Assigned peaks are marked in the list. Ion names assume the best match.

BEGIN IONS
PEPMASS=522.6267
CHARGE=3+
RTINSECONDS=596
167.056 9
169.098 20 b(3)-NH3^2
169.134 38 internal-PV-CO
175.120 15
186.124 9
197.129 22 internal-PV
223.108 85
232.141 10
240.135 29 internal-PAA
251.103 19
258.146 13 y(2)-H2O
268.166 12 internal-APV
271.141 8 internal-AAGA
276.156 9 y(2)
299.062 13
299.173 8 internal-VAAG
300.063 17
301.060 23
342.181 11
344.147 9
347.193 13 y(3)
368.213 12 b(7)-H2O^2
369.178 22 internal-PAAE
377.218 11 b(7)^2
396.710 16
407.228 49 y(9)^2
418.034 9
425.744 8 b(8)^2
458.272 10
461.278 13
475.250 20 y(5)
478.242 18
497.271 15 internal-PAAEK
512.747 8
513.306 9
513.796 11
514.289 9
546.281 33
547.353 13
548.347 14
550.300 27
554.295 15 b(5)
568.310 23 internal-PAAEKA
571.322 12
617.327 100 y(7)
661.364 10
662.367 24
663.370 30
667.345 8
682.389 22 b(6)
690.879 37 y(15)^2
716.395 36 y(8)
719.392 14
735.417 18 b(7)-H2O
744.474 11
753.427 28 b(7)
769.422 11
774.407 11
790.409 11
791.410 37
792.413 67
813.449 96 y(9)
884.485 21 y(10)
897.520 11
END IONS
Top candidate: K[Carbamidomethyl]PAAEKAPVAAGAAEK (50%); or [Carbamidomethyl]-KPAAEKAPVAAGAAEK (40%)
The fragments leave the site open.
Protein: Histone H2B (H2b, A2IBL2)
Measured neutral mass: 1564.858 Da

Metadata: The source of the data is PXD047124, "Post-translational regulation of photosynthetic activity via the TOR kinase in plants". The sample was obtained from Nicotiana benthamiana. Experimental condition: material: leaf; treatment: vehicle (DMSO). Digestion enzyme: trypsin. Mass spectrometer Q Exactive, fragmentation HCD.